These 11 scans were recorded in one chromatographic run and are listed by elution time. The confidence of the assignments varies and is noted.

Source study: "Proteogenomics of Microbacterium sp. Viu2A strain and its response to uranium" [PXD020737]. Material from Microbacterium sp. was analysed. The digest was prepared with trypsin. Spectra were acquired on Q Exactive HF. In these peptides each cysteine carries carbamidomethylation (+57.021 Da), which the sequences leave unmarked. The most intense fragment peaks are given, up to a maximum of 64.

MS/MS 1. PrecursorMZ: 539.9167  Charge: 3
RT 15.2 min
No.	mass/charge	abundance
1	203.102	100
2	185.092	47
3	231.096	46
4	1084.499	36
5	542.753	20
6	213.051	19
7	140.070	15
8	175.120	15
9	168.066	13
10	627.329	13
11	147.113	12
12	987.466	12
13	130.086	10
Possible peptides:
1. TETTTPSTGDHTVDR, strong
Peak annotations: 175.120 y1; 627.329 y5; 987.466 y9; 1084.499 y10; 542.753 y10++; 231.096 b2; 203.102 a2; 185.092 int. PS

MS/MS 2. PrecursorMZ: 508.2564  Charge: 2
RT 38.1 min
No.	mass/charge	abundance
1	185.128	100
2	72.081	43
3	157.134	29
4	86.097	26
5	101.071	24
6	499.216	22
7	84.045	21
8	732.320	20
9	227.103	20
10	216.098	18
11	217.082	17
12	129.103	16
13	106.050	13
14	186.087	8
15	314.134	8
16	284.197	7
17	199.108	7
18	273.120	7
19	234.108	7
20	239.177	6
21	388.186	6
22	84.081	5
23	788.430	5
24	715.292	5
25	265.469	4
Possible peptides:
1. IAVPESGQQS, strong
Peak annotations: 106.050 y1; 234.108 y2; 732.320 y7; 185.128 b2; 284.197 b3; 216.098 y2-H2O; 217.082 y2-NH3; 715.292 y7-NH3; 157.134 a2; 186.087 int. GQ; 199.108 int. PE-CO; 227.103 int. PE; 273.120 int. SGQ; 314.134 int. PES; 499.216 int. PESGQ; 72.081 immonium V; 84.045 immonium E-H2O; 86.097 immonium L/I; 101.071 immonium Q

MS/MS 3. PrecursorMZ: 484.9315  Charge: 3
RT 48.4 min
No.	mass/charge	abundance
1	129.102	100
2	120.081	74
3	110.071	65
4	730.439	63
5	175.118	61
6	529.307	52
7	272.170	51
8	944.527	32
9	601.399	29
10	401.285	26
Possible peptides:
1. KGADHDVETVLLR, strong
Peak annotations: 175.118 y1; 401.285 y3; 601.399 y5; 730.439 y6; 944.527 y8; 120.081 b3-H2O++; 110.071 immonium H

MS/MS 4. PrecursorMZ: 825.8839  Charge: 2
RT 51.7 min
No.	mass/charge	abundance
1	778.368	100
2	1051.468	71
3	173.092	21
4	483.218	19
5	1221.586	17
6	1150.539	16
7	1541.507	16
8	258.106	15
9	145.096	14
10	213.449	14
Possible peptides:
1. TAADAAVSADPDVEYR, strong
Peak annotations: 778.368 y6; 1051.468 y9; 1150.539 y10; 1221.586 y11; 173.092 b2; 483.218 b6-H2O; 145.096 a2

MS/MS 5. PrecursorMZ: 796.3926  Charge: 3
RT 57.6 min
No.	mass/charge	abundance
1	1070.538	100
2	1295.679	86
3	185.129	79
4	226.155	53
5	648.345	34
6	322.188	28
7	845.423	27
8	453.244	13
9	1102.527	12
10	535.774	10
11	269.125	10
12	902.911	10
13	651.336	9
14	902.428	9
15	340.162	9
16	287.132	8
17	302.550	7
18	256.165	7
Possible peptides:
1. IAAGGTIDYDDPKPQGHSIEFR, strong
Peak annotations: 322.188 y2; 651.336 y5; 845.423 y7; 1070.538 y9; 535.774 y9++; 1295.679 y11; 648.345 y11++; 902.428 y15++; 185.129 b2; 256.165 b3; 453.244 b6-H2O; 226.155 int. PK

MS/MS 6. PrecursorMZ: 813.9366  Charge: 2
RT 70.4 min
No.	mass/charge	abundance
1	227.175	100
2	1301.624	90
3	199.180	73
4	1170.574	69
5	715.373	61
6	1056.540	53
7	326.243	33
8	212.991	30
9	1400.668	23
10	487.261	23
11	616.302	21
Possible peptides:
1. IIVMNGGNIVEAGPSR, strong
Peak annotations: 487.261 y5; 616.302 y6; 715.373 y7; 1056.540 y11; 1170.574 y12; 1301.624 y13; 227.175 b2; 326.243 b3; 199.180 a2

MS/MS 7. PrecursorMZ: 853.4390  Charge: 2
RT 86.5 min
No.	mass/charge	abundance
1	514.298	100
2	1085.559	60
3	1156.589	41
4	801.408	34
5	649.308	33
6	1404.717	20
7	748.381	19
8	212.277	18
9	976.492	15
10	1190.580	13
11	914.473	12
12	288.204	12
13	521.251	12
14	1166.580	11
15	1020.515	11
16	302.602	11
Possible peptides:
1. STITFAGNLTADPELR, strong
Peak annotations: 288.204 y2; 514.298 y4; 801.408 y7; 1085.559 y10; 1156.589 y11; 1404.717 y13
Likely co-fragmented peptide: IQVEHTVTEEVTDVDLVQSQMR (3+), giving 521.251 y4; 649.308 y5; 748.381 y6; 976.492 y8; 1190.580 y10

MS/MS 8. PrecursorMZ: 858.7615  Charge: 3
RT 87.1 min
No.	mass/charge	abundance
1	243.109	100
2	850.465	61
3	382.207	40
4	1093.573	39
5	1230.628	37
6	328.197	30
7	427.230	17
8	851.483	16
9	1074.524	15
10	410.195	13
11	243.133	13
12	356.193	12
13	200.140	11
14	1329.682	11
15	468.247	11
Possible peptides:
1. GANLAMEEVDSKVHGWPLATYGTK, strong
Peak annotations: 468.247 y4; 850.465 y8; 1093.573 y10; 1230.628 y11; 1074.524 y19++; 243.109 b3; 356.193 b4; 427.230 b5; 328.197 a4

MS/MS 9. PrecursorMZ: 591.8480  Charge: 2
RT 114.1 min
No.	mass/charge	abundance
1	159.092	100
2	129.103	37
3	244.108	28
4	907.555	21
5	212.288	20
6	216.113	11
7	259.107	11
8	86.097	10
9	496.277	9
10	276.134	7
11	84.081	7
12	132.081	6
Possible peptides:
1. KLPGLEVLGWA, weak
Peak annotations: 276.134 y2; 907.555 b9; 216.113 int. GW-CO; 244.108 int. GW; 496.277 int. PGLEV; 84.081 immonium K-NH3; 86.097 immonium L/I; 159.092 immonium W

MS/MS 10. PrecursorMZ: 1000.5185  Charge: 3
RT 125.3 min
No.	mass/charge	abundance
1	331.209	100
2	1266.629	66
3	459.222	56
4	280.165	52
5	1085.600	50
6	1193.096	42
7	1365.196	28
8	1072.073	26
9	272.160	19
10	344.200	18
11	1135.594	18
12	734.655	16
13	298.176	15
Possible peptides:
1. VATPVFDGASEEEIAGLLDATIPTRDGVR, weak
Peak annotations: 331.209 y3; 1085.600 y10; 1135.594 y22++; 1193.096 y23++; 1266.629 y24++; 272.160 b3; 280.165 int. TPV-H2O; 298.176 int. TPV; 459.222 int. PVFD

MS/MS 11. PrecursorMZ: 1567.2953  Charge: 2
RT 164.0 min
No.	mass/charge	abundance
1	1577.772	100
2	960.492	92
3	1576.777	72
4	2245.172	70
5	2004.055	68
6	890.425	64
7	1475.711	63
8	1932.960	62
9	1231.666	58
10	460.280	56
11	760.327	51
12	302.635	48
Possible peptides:
1. AFTNDEVLAGLAELITDETGINASEVALEK, weak
Peak annotations: 460.280 y4; 960.492 y9; 1231.666 y12; 1475.711 y14; 1576.777 y15; 890.425 b8; 760.327 b7-NH3; 1577.772 y15 isotope